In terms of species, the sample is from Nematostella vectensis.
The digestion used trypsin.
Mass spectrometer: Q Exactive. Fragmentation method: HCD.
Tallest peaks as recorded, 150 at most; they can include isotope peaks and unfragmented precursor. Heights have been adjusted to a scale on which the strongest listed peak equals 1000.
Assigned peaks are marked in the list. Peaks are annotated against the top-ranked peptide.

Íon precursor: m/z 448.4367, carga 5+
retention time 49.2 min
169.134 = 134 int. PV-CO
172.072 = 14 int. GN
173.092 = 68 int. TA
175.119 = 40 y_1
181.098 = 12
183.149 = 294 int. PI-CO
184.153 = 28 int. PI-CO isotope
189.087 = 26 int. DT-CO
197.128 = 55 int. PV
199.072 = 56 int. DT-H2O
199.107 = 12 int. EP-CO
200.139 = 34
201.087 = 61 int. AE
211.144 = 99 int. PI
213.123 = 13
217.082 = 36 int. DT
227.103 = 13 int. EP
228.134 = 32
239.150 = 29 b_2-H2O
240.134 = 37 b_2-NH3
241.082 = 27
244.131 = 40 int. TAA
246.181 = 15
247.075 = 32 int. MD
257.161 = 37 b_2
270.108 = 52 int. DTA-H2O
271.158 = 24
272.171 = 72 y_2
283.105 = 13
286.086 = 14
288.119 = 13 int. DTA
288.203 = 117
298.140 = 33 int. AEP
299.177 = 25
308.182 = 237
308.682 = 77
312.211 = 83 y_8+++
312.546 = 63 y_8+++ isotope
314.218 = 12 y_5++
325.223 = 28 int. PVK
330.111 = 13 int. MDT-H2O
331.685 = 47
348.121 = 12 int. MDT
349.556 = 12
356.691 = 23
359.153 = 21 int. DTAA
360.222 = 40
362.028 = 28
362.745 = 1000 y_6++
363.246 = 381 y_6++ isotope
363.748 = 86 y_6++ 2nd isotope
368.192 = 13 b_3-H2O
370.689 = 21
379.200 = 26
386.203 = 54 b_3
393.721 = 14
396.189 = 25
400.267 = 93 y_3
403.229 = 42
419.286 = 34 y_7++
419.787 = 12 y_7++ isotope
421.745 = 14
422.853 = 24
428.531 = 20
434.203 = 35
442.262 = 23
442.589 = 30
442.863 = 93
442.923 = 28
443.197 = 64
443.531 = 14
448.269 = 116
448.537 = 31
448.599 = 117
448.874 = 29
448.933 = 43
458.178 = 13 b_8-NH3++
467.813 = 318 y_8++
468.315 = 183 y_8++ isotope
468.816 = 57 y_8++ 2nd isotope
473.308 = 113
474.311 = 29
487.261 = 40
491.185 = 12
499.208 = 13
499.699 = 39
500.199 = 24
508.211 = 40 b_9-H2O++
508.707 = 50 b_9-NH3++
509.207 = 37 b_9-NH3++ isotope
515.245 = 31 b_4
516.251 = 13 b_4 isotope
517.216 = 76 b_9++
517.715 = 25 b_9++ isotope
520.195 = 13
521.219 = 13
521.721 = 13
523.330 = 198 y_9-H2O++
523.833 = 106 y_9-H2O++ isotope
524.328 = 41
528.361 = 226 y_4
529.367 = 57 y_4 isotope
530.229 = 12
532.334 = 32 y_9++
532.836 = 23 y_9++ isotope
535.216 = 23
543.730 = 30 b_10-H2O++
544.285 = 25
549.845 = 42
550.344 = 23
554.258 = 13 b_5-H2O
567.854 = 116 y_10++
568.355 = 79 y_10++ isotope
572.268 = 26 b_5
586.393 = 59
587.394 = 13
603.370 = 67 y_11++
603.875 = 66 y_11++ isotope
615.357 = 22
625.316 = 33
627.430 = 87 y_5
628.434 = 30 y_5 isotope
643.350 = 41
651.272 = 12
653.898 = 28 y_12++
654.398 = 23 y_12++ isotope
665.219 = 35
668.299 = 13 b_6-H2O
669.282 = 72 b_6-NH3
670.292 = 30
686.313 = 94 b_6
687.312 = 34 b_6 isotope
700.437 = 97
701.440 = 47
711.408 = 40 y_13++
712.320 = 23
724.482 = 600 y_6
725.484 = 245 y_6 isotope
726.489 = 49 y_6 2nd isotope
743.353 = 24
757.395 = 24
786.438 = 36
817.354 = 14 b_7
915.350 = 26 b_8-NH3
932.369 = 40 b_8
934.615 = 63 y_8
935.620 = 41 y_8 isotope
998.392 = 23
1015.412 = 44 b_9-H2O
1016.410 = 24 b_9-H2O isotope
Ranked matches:
1) KQEEGNMDTAAEPIPVKKPR (99%)
Elemental formula: C95H160N28O32S; Theoretical neutral mass: 2237.1474 Da; Mass error: -0.1 ppm; Cleavages seen: 18 of 19; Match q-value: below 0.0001; Organism: Nematostella vectensis; Order not shown by the fragments: K1-Q2